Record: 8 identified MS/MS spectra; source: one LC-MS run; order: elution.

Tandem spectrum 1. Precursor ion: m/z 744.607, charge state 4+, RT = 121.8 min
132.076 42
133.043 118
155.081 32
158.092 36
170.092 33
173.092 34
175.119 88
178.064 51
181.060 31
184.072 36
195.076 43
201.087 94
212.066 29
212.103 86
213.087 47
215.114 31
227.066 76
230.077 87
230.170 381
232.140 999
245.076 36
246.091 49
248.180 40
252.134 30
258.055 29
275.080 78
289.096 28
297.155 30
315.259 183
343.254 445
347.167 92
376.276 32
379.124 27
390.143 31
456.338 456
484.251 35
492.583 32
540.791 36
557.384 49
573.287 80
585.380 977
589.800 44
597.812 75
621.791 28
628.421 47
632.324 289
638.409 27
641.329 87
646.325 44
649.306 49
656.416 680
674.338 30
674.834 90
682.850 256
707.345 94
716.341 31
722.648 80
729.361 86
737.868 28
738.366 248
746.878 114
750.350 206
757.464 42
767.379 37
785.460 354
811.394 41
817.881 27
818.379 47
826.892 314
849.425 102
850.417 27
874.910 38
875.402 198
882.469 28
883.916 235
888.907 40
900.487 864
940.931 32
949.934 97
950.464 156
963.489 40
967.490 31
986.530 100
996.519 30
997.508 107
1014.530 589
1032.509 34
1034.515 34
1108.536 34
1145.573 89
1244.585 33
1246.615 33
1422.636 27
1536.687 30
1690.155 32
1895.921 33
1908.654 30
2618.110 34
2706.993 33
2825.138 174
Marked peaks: {"175.12": "y(1)", "232.14": "y(2)", "347.17": "y(3)", "252.13": "y(4)^2", "767.38": "y(6)", "967.49": "y(8)", "484.25": "y(8)^2", "540.79": "y(9)^2", "597.81": "y(10)^2", "641.33": "y(11)^2", "343.25": "b(1)", "456.34": "b(2)", "585.38": "b(3)", "656.42": "b(4)", "785.46": "b(5)", "900.49": "b(6)", "1014.53": "b(7)", "1145.57": "b(8)", "158.09": "y(1)-NH3", "215.11": "y(2)-NH3", "649.31": "y(5)-NH3", "750.35": "y(6)-NH3", "849.43": "y(7)-NH3", "950.46": "y(8)-NH3", "632.32": "y(11)-H2O^2", "638.41": "b(4)-H2O", "882.47": "b(6)-H2O", "996.52": "b(7)-H2O", "997.51": "b(7)-NH3", "315.26": "a(1)", "557.38": "a(3)", "628.42": "a(4)", "757.46": "a(5)", "986.53": "a(7)", "173.09": "int(EA-CO)", "201.09": "int(EA)", "227.07": "int(ED-H2O)", "230.08": "int(DN)", "245.08": "int(ED)", "246.09": "int(NM)", "275.08": "int(NC(+57.02))", "289.10": "int(C(+57.02)Q)", "133.04": "imm C(cam)", "230.17": "whole tag"}
First choice: (+229.16)-LIEAEDNMNC(+57.02)QM(+15.99)SNITVTYRDGR (90%)
Cleavages seen: 17 of 22; Neutral mass: 2974.399 Da

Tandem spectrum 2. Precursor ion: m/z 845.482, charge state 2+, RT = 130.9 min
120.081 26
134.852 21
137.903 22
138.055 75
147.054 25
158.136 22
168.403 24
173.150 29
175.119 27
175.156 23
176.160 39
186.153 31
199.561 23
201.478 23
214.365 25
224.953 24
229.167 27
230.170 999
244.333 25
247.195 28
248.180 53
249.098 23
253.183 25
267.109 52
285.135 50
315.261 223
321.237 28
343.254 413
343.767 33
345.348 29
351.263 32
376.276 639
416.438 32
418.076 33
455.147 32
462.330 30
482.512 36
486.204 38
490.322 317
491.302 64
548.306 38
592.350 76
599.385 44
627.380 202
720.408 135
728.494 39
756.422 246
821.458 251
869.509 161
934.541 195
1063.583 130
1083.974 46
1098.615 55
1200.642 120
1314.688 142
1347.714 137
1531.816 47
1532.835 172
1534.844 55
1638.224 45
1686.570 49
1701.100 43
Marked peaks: {"376.28": "y(1)", "491.30": "y(2)", "592.35": "y(3)", "720.41": "y(4)", "821.46": "y(5)", "934.54": "y(6)", "1063.58": "y(7)", "1200.64": "y(8)", "1347.71": "y(9)", "343.25": "b(1)", "490.32": "b(2)", "627.38": "b(3)", "756.42": "b(4)", "869.51": "b(5)", "1098.62": "b(7)", "1314.69": "b(9)", "315.26": "a(1)", "462.33": "a(2)", "599.39": "a(3)", "249.10": "int(HE-H2O)", "267.11": "int(HE)", "285.14": "int(FH)", "120.08": "imm F", "230.17": "whole tag"}
First choice: (+229.16)-IFHELTQTDK(+229.16) (99%)
Cleavages seen: 9 of 9; Neutral mass: 1688.949 Da

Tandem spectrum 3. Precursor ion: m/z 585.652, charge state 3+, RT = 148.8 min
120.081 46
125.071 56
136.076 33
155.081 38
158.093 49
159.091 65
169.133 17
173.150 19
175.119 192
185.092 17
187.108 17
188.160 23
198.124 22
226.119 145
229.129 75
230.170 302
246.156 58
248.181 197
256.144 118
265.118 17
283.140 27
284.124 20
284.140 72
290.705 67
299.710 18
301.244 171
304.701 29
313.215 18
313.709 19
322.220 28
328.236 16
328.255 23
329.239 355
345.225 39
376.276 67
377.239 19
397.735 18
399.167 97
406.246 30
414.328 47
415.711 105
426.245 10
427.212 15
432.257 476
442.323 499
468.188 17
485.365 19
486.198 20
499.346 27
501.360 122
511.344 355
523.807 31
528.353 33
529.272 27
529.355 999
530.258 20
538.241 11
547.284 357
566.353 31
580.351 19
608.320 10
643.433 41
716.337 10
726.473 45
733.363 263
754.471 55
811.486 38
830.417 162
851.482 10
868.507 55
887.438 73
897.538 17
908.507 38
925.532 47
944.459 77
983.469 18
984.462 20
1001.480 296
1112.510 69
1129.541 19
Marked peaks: {"175.12": "y(1)", "246.16": "y(2)", "345.23": "y(3)", "432.26": "y(4)", "547.28": "y(5)", "733.36": "y(6)", "830.42": "y(7)", "415.71": "y(7)^2", "887.44": "y(8)", "944.46": "y(9)", "1001.48": "y(10)", "1129.54": "y(11)", "329.24": "b(1)", "442.32": "b(2)", "529.36": "b(3)", "754.47": "b(5)", "811.49": "b(6)", "868.51": "b(7)", "925.53": "b(8)", "158.09": "y(1)-NH3", "229.13": "y(2)-NH3", "529.27": "y(5)-H2O", "530.26": "y(5)-NH3", "716.34": "y(6)-NH3", "983.47": "y(10)-H2O", "984.46": "y(10)-NH3", "1112.51": "y(11)-NH3", "511.34": "b(3)-H2O", "851.48": "b(7)-NH3", "908.51": "b(8)-NH3", "301.24": "a(1)", "414.33": "a(2)", "501.36": "a(3)", "726.47": "a(5)", "897.54": "a(8)", "155.08": "int(GP)", "185.09": "int(SP)", "187.11": "int(SV)", "198.12": "int(PQ-CO)", "226.12": "int(PQ)", "256.14": "int(PW-CO)", "283.14": "int(PQG)", "284.14": "int(PW)", "399.17": "int(PWD)", "486.20": "int(PWDS)", "159.09": "imm W", "230.17": "whole tag"}
First choice: (+229.16)-VLSPQGGGPWDSVAR (99%)
Cleavages seen: 14 of 14; Neutral mass: 1753.934 Da

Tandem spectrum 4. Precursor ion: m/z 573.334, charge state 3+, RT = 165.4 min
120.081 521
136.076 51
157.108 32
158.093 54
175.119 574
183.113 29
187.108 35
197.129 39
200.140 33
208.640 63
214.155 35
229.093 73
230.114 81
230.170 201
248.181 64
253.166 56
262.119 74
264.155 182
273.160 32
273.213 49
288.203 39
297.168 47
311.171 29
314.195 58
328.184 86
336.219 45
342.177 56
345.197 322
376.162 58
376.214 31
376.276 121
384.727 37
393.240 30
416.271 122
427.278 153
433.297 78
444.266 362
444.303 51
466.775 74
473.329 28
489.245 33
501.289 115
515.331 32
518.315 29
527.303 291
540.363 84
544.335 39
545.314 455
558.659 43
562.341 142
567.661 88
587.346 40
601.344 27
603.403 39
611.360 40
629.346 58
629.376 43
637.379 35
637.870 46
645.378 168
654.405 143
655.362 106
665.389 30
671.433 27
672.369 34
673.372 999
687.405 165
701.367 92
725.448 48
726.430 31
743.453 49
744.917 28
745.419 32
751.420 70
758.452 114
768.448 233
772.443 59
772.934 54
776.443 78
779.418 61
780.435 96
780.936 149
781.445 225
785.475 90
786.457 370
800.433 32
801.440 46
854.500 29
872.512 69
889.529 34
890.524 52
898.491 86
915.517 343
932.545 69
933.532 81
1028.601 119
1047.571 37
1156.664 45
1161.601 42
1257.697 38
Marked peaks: {"175.12": "y(1)", "444.30": "y(3)", "671.43": "y(5)", "336.22": "y(5)^2", "785.48": "y(6)", "393.24": "y(6)^2", "932.55": "y(7)", "466.78": "y(7)^2", "587.35": "y(9)^2", "637.87": "y(10)^2", "687.41": "y(11)^2", "345.20": "b(1)", "444.27": "b(2)", "545.31": "b(3)", "673.37": "b(4)", "786.46": "b(5)", "933.53": "b(6)", "1047.57": "b(7)", "1161.60": "b(8)", "772.44": "b(11)^2", "157.11": "y(1)-H2O", "158.09": "y(1)-NH3", "314.20": "y(2)-NH3", "427.28": "y(3)-NH3", "540.36": "y(4)-NH3", "654.41": "y(5)-NH3", "384.73": "y(6)-NH3^2", "1028.60": "y(8)-NH3", "1156.66": "y(9)-NH3", "1257.70": "y(10)-NH3", "527.30": "b(3)-H2O", "655.36": "b(4)-H2O", "768.45": "b(5)-H2O", "915.52": "b(6)-H2O", "416.27": "a(2)", "645.38": "a(4)", "567.66": "precursor-NH3^3", "229.09": "int(NN)", "230.11": "int(TQ)", "262.12": "int(FN)", "342.18": "int(NNI)", "376.16": "int(FNN)", "489.25": "int(IFNN)", "120.08": "imm F", "230.17": "whole tag"}
First choice: (+229.16)-DVTQIFNNILRR (99%)
Cleavages seen: 10 of 11; Neutral mass: 1716.980 Da

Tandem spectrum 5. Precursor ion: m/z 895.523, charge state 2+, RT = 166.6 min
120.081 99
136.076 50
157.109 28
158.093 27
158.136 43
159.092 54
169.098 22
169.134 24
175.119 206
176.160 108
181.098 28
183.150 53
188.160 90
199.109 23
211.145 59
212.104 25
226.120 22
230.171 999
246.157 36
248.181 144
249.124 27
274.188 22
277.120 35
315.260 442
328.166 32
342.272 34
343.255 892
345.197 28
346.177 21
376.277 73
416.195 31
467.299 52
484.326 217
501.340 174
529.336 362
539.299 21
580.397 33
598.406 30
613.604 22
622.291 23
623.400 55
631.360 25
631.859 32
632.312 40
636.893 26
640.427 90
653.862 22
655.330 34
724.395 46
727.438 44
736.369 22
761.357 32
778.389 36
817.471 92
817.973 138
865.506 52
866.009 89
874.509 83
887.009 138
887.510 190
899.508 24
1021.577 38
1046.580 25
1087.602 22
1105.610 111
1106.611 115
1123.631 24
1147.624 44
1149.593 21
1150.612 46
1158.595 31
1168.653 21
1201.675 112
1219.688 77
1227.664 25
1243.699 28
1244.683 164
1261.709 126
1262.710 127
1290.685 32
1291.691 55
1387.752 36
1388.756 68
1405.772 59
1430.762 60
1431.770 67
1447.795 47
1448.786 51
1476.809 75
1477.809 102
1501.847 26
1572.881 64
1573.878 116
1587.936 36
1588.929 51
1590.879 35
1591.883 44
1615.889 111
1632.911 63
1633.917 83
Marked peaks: {"175.12": "y(1)", "274.19": "y(2)", "484.33": "y(4)", "640.43": "y(5)", "1261.71": "y(10)", "631.36": "y(10)^2", "1447.80": "y(11)", "724.40": "y(11)^2", "343.26": "b(1)", "529.34": "b(2)", "727.44": "b(4)", "874.51": "b(5)", "1021.58": "b(6)", "1150.61": "b(7)", "653.86": "b(8)^2", "157.11": "y(1)-H2O", "158.09": "y(1)-NH3", "467.30": "y(4)-NH3", "623.40": "y(5)-NH3", "899.51": "y(7)-NH3", "1046.58": "y(8)-NH3", "1147.62": "y(9)-NH3", "1243.70": "y(10)-H2O", "1244.68": "y(10)-NH3", "1430.76": "y(11)-NH3", "315.26": "a(1)", "501.34": "a(2)", "887.01": "precursor-NH3^2", "181.10": "int(PT-H2O)", "183.15": "int(PL-CO)", "199.11": "int(PT)", "211.15": "int(PL)", "249.12": "int(TF)", "277.12": "int(FE)", "328.17": "int(PTF-H2O)", "346.18": "int(PTF)", "622.29": "int(PTFFE)", "778.39": "int(PTFFER)", "120.08": "imm F", "159.09": "imm W", "230.17": "whole tag", "631.86": "y(10)^2 isotope", "887.51": "precursor-NH3^2 isotope", "1262.71": "y(10) isotope", "1431.77": "y(11)-NH3 isotope", "1448.79": "y(11) isotope"}
First choice: (+229.16)-LWPTFFERPLVR (99%)
Cleavages seen: 9 of 11; Neutral mass: 1789.031 Da

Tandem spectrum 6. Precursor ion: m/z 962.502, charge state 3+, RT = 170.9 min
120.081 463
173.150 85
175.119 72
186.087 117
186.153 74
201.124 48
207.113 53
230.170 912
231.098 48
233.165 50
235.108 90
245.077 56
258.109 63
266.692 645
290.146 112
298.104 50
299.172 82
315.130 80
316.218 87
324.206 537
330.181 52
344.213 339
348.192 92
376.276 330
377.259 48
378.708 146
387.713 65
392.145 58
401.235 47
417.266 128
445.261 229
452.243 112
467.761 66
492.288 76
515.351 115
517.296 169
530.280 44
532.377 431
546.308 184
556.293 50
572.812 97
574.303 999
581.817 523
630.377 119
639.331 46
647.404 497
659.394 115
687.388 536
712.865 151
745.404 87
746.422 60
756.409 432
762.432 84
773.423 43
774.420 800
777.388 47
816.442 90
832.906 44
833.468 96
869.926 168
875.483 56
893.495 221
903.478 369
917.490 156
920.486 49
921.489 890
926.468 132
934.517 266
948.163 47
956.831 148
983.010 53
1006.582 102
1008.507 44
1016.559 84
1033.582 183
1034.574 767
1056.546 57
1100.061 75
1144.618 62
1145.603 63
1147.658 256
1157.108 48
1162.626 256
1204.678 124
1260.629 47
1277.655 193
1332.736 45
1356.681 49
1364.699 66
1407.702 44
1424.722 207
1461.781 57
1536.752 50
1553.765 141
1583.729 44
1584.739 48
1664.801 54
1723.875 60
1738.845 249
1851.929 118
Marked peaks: {"376.28": "y(1)", "532.38": "y(2)", "266.69": "y(2)^2", "647.40": "y(3)", "324.21": "y(3)^2", "762.43": "y(4)", "833.47": "y(5)", "934.52": "y(6)", "467.76": "y(6)^2", "1033.58": "y(7)", "517.30": "y(7)^2", "1162.63": "y(8)", "581.82": "y(8)^2", "1277.66": "y(9)", "639.33": "y(9)^2", "1424.72": "y(10)", "712.87": "y(10)^2", "1553.77": "y(11)", "777.39": "y(11)^2", "1738.85": "y(13)", "869.93": "y(13)^2", "1851.93": "y(14)", "926.47": "y(14)^2", "983.01": "y(15)^2", "1056.55": "y(16)^2", "1100.06": "y(17)^2", "344.21": "b(1)", "445.26": "b(2)", "574.30": "b(3)", "687.39": "b(4)", "774.42": "b(5)", "921.49": "b(6)", "1034.57": "b(7)", "1147.66": "b(8)", "1204.68": "b(9)", "1332.74": "b(10)", "1461.78": "b(11)", "1723.88": "b(13)", "515.35": "y(2)-NH3", "630.38": "y(3)-NH3", "745.40": "y(4)-NH3", "816.44": "y(5)-NH3", "917.49": "y(6)-NH3", "1144.62": "y(8)-H2O", "1145.60": "y(8)-NH3", "572.81": "y(8)-H2O^2", "1260.63": "y(9)-NH3", "1407.70": "y(10)-NH3", "1536.75": "y(11)-NH3", "1664.80": "y(12)-NH3", "832.91": "y(12)-NH3^2", "556.29": "b(3)-H2O", "756.41": "b(5)-H2O", "903.48": "b(6)-H2O", "1016.56": "b(7)-H2O", "316.22": "a(1)", "417.27": "a(2)", "546.31": "a(3)", "659.39": "a(4)", "746.42": "a(5)", "893.50": "a(6)", "1006.58": "a(7)", "956.83": "precursor-NH3^3", "186.09": "int(GQ)", "201.12": "int(IS)", "207.11": "int(SF-CO)", "231.10": "int(TE)", "235.11": "int(SF)", "245.08": "int(DE)", "258.11": "int(QE)", "299.17": "int(LGQ)", "315.13": "int(GQE)", "330.18": "int(ISF-H2O)", "348.19": "int(ISF)", "392.15": "int(EFD)", "120.08": "imm F", "230.17": "whole tag"}
First choice: (+229.16)-NTEISFILGQEFDEVTADDRK(+229.16) (99%)
Cleavages seen: 20 of 20; Neutral mass: 2884.484 Da

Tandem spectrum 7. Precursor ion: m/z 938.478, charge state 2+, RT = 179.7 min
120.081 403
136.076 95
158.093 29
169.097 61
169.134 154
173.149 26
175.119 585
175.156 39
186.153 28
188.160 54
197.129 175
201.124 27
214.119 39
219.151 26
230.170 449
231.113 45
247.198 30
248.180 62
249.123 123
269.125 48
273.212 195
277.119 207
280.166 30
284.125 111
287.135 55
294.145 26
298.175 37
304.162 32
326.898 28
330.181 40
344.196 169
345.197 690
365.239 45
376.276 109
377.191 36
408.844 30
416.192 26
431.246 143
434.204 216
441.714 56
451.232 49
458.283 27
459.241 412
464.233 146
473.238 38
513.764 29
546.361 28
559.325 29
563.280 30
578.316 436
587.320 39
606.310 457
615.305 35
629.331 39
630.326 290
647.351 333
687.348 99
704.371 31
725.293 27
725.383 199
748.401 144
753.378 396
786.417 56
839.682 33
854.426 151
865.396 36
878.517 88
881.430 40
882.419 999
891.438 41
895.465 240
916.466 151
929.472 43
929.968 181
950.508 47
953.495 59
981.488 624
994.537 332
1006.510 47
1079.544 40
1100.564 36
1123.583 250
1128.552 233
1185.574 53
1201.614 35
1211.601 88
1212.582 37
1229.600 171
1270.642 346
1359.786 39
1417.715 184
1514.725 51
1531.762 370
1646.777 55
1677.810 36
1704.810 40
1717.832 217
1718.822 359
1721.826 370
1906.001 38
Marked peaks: {"175.12": "y(1)", "304.16": "y(2)", "451.23": "y(3)", "647.35": "y(5)", "748.40": "y(6)", "895.47": "y(7)", "994.54": "y(8)", "1123.58": "y(9)", "1270.64": "y(10)", "1417.72": "y(11)", "1531.76": "y(12)", "345.20": "b(1)", "459.24": "b(2)", "606.31": "b(3)", "753.38": "b(4)", "882.42": "b(5)", "981.49": "b(6)", "1128.55": "b(7)", "1229.60": "b(8)", "158.09": "y(1)-NH3", "287.14": "y(2)-NH3", "434.20": "y(3)-NH3", "630.33": "y(5)-NH3", "1514.73": "y(12)-NH3", "865.40": "b(5)-NH3", "1211.60": "b(8)-H2O", "1212.58": "b(8)-NH3", "431.25": "a(2)", "578.32": "a(3)", "725.38": "a(4)", "854.43": "a(5)", "953.50": "a(6)", "1100.56": "a(7)", "1201.61": "a(8)", "929.47": "precursor-H2O^2", "929.97": "precursor-NH3^2", "169.13": "int(PV-CO)", "197.13": "int(PV)", "231.11": "int(FT-H2O)", "249.12": "int(FT)", "277.12": "int(FE)", "280.17": "int(TPV-H2O)", "298.18": "int(TPV)", "344.20": "int(PVF)", "473.24": "int(PVFE)", "120.08": "imm F", "230.17": "whole tag"}
First choice: (+229.16)-DNFFEVFTPVFER (99%)
Cleavages seen: 11 of 12; Neutral mass: 1874.941 Da

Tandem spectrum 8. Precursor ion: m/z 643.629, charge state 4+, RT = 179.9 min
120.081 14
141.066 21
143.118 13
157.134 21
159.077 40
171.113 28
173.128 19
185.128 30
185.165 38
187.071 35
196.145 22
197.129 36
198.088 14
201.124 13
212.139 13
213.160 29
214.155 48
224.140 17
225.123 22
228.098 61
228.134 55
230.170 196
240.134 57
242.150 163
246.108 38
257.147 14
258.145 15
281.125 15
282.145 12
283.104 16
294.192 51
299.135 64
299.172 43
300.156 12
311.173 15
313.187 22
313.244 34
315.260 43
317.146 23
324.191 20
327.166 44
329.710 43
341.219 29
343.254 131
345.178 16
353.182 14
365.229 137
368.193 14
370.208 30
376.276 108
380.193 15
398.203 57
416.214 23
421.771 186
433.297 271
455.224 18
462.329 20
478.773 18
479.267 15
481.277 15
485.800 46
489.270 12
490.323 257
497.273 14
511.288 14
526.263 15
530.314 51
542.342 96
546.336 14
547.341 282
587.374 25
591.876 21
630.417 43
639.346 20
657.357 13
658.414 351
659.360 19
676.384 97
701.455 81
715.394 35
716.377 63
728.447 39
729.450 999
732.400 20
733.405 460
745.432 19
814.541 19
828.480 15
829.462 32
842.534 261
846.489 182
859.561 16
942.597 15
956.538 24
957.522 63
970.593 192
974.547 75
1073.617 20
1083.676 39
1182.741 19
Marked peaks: {"376.28": "y(1)", "433.30": "y(2)", "547.34": "y(3)", "676.38": "y(4)", "733.41": "y(5)", "846.49": "y(6)", "974.55": "y(7)", "1073.62": "y(8)", "343.25": "b(1)", "490.32": "b(2)", "587.37": "b(3)", "658.41": "b(4)", "729.45": "b(5)", "842.53": "b(6)", "970.59": "b(7)", "1083.68": "b(8)", "1182.74": "b(9)", "530.31": "y(3)-NH3", "659.36": "y(4)-NH3", "715.39": "y(5)-H2O", "716.38": "y(5)-NH3", "828.48": "y(6)-H2O", "829.46": "y(6)-NH3", "956.54": "y(7)-H2O", "957.52": "y(7)-NH3", "478.77": "y(7)-H2O^2", "479.27": "y(7)-NH3^2", "315.26": "a(1)", "462.33": "a(2)", "630.42": "a(4)", "701.46": "a(5)", "814.54": "a(6)", "942.60": "a(7)", "141.07": "int(AS-H2O)", "143.12": "int(VA-CO)", "157.13": "int(AL-CO)", "159.08": "int(AS)", "171.11": "int(VA)", "173.13": "int(TV-CO)", "185.13": "int(AL)", "185.17": "int(LV-CO)", "187.07": "int(GE)", "201.12": "int(TV)", "213.16": "int(LV)", "214.16": "int(LQ-CO)", "228.10": "int(SGT-H2O)", "228.13": "int(VQ)", "240.13": "int(PAA)", "242.15": "int(LQ)", "246.11": "int(SGT)", "258.15": "int(VAS)", "282.15": "int(LGE-H2O)", "299.17": "int(QLG)", "300.16": "int(LGE)", "313.19": "int(ALQ)", "317.15": "int(ASGT)", "341.22": "int(QLV)", "345.18": "int(SGTV)", "481.28": "int(PAALQ)", "120.08": "imm F", "230.17": "whole tag"}
First choice: (+229.16)-IFPAALQLVASGTVQLGENGK(+229.16) (99%)
Cleavages seen: 17 of 20; Neutral mass: 2570.487 Da

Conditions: Biological source: Homo sapiens. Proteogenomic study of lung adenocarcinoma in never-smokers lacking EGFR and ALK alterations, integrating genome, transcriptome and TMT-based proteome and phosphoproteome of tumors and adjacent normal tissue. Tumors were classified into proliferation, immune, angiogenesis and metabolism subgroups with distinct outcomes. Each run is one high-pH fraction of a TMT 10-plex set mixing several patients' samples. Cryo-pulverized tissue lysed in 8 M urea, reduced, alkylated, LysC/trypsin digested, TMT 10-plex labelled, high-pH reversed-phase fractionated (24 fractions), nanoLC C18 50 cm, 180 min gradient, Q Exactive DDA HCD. Sample details: material: lung tissue; clinical group: never-smoker lung adenocarcinoma without EGFR or ALK alteration; extract: tryptic peptides, high-pH reversed-phase fraction, global proteome; fraction: 7. The proteins underwent trypsin digestion. Tandem mass spectra were obtained on Q Exactive by means of HCD fragmentation.